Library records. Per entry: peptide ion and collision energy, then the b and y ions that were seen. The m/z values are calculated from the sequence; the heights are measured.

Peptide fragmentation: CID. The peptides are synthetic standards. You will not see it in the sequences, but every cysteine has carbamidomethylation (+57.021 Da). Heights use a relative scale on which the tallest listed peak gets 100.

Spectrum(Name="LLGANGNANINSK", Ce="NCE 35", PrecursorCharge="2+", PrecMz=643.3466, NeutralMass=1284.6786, data=[(1139.58,4,"b12"),(1059.52,100,"y11"),(1052.55,8,"b11"),(1002.50,12,"y10"),(938.51,15,"b10"),(931.46,69,"y9"),(825.42,7,"b9"),(817.42,52,"y8"),(760.39,18,"y7"),(711.38,5,"b8"),(646.35,2,"y6"),(586.80,22,"y12(2+)"),(575.31,33,"y5"),(530.26,58,"y11(2+)"),(526.30,2,"b6"),(501.75,3,"y10(2+)"),(469.28,12,"b5"),(466.23,12,"y9(2+)"),(461.27,21,"y4"),(380.70,2,"y7(2+)"),(355.23,10,"b4"),(348.19,36,"y3"),(284.20,12,"b3"),(234.14,9,"y2"),(227.18,15,"b2")])

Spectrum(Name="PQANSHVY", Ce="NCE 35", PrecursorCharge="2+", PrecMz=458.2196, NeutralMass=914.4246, data=[(818.38,3,"y7"),(734.36,4,"b7"),(690.32,24,"y6"),(635.29,34,"b6"),(619.28,8,"y5"),(505.24,9,"y4"),(418.21,5,"y3"),(411.20,2,"b4"),(409.69,2,"y7(2+)"),(367.68,100,"b7(2+)"),(345.66,10,"y6(2+)"),(318.15,68,"b6(2+)"),(310.15,4,"y5(2+)"),(297.16,3,"b3"),(281.15,14,"y2"),(253.12,9,"y4(2+)"),(226.12,10,"b2"),(182.08,57,"y1")])

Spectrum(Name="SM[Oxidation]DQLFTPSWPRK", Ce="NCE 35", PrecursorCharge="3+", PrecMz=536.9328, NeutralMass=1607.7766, data=[(871.48,1,"y7"),(839.36,2,"b7"),(770.43,9,"y6"),(761.38,2,"y12(2+)"),(738.31,4,"b6"),(687.86,100,"y11(2+)"),(673.38,2,"y5"),(630.35,15,"y10(2+)"),(591.24,4,"b5"),(586.35,2,"y4"),(566.32,12,"y9(2+)"),(509.78,14,"y8(2+)"),(478.16,3,"b4"),(436.24,11,"y7(2+)"),(400.27,4,"y3"),(385.72,17,"y6(2+)"),(350.10,3,"b3"),(235.07,6,"b2")])

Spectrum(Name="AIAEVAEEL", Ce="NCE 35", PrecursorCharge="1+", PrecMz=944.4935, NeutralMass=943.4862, data=[(813.40,100,"b8"),(760.37,5,"y7"),(689.34,5,"y6"),(684.36,36,"b7"),(560.29,4,"y5"),(555.31,11,"b6"),(484.28,11,"b5"),(385.21,2,"b4")])

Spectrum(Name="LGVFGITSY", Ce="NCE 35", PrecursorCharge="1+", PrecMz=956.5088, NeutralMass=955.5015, data=[(843.42,2,"y8"),(786.40,8,"y7"),(775.43,66,"b8"),(688.40,44,"b7"),(687.33,43,"y6"),(587.36,100,"b6"),(540.27,16,"y5"),(483.24,6,"y4"),(474.27,45,"b5"),(417.25,5,"b4"),(370.16,7,"y3")])

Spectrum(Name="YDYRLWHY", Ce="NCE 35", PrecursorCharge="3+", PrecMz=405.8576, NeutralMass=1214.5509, data=[(618.30,1,"y4"),(526.75,96,"y7(2+)"),(517.75,18,"b7(2+)"),(505.22,3,"y3"),(469.24,100,"y6(2+)"),(387.71,33,"y5(2+)"),(356.18,2,"b5(2+)"),(319.14,2,"y2"),(299.63,2,"b4(2+)"),(279.10,22,"b2"),(182.08,10,"y1")])

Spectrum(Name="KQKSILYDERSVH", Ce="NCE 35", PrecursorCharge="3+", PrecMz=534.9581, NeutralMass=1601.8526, data=[(1218.61,2,"y10"),(1018.50,4,"y8"),(976.55,24,"b8"),(905.41,13,"y7"),(742.35,15,"y6"),(737.89,74,"y12(2+)"),(724.40,100,"b12(2+)"),(698.46,6,"b6"),(674.86,19,"b11(2+)"),(673.86,65,"y11(2+)"),(631.35,7,"b10(2+)"),(627.32,13,"y5"),(609.81,28,"y10(2+)"),(585.37,5,"b5"),(566.29,4,"y9(2+)"),(553.30,2,"b9(2+)"),(509.75,13,"y8(2+)"),(498.28,10,"y4"),(488.78,10,"b8(2+)"),(472.29,9,"b4"),(453.21,13,"y7(2+)"),(431.26,3,"b7(2+)"),(385.26,3,"b3"),(371.68,4,"y6(2+)"),(349.73,2,"b6(2+)"),(342.18,3,"y3"),(314.16,76,"y5(2+)"),(257.16,3,"b2"),(255.15,1,"y2"),(249.64,6,"y4(2+)"),(156.08,9,"y1")])

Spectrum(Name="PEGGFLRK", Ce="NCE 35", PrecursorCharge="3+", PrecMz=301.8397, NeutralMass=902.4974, data=[(488.21,6,"b5"),(416.30,19,"y3"),(403.73,81,"y7(2+)"),(379.20,31,"b7(2+)"),(341.15,12,"b4"),(339.21,100,"y6(2+)"),(284.12,6,"b3"),(227.10,19,"b2"),(147.11,19,"y1")])